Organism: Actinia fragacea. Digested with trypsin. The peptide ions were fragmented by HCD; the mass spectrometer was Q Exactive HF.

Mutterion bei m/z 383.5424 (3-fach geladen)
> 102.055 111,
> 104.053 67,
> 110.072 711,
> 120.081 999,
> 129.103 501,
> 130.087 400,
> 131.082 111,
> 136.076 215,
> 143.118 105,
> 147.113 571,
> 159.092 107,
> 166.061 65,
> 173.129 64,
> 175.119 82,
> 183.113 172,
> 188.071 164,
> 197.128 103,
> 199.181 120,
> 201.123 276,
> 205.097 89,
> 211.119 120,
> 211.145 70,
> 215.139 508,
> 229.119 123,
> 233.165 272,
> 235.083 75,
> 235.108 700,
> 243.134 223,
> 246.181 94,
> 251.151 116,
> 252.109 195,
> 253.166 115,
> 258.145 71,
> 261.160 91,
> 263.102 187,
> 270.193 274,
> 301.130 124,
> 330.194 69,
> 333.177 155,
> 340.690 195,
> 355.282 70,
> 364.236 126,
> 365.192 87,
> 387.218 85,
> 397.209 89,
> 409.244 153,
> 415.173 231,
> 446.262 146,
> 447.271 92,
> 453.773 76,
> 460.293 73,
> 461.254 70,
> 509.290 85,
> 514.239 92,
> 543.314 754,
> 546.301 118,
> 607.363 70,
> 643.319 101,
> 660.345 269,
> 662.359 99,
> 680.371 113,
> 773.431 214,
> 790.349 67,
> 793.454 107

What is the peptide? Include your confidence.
{"LDFINHYVK": "99%"}

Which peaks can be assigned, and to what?
120.08 immonium F, 110.07 immonium H, 147.11 y(1), 129.10 y(1)-H2O, 130.09 y(1)-NH3, 201.12 a(2), 660.35 y(5), 415.17 internal NHY, 136.08 immonium Y, 773.43 y(6), 409.24 y(3), 229.12 b(2), 546.30 y(4), 643.32 y(5)-NH3, 246.18 y(2), 514.24 internal NHYV, 365.19 internal INH, 387.22 y(6)++

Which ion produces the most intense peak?
The signal at m/z 120.081 is annotated immonium F: the immonium ion of phenylalanine.

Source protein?
Dynein heavy chain, cytoplasmic (LOC116299720, A0A6P8I8B9, Actinia tenebrosa), residues 3171 to 3179.

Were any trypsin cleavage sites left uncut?
No, none.